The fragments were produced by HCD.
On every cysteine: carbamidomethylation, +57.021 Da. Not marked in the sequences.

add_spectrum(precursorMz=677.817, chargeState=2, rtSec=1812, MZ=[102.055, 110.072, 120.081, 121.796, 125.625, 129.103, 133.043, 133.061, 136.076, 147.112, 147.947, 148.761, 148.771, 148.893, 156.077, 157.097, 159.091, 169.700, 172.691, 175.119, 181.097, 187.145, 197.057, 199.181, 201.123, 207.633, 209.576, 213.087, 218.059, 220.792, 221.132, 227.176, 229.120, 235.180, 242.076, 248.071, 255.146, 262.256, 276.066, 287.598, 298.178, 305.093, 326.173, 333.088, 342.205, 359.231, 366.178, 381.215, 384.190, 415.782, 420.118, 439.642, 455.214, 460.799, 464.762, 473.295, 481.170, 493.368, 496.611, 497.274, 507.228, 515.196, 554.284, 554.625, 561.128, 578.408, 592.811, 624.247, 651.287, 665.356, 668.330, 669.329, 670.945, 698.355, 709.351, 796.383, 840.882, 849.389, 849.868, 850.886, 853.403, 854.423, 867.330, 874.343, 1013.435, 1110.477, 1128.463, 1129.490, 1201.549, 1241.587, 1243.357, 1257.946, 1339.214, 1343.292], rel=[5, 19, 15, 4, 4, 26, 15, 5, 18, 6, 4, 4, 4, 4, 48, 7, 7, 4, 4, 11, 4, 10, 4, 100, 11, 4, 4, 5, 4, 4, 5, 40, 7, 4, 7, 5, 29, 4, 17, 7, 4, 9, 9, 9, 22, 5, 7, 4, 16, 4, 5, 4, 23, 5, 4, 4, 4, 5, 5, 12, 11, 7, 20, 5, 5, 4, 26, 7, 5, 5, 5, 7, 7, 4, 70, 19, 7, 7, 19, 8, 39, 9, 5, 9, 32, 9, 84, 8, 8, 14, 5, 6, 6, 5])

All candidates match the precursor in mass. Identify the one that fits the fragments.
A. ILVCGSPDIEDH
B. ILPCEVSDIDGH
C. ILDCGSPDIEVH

Best fit: C

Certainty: 99%
Ion assignments:
m/z 156.077: y1 +H
m/z 255.146: y2 +V
m/z 384.190: y3 +E
m/z 497.274: y4 +I
m/z 709.351: y6 +PD
m/z 796.383: y7 +S
m/z 853.403: y8 +G
m/z 1013.435: y9 +C
m/z 507.228: y9^2
m/z 1128.463: y10 +D
m/z 227.176: b2 +IL
m/z 342.205: b3 +D
m/z 366.178: y3-H2O
m/z 199.181: a2
m/z 201.123: internal LD-CO
m/z 213.087: internal PD
m/z 218.059: internal CG
m/z 229.120: internal LD
m/z 248.071: internal DC-CO
m/z 276.066: internal DC
m/z 305.093: internal CGS
m/z 326.173: internal PDI
m/z 333.088: internal DCG
m/z 420.118: internal DCGS
m/z 455.214: internal PDIE
m/z 554.284: internal PDIEV
m/z 102.055: immonium E
m/z 110.072: immonium H
m/z 133.043: immonium C(cam)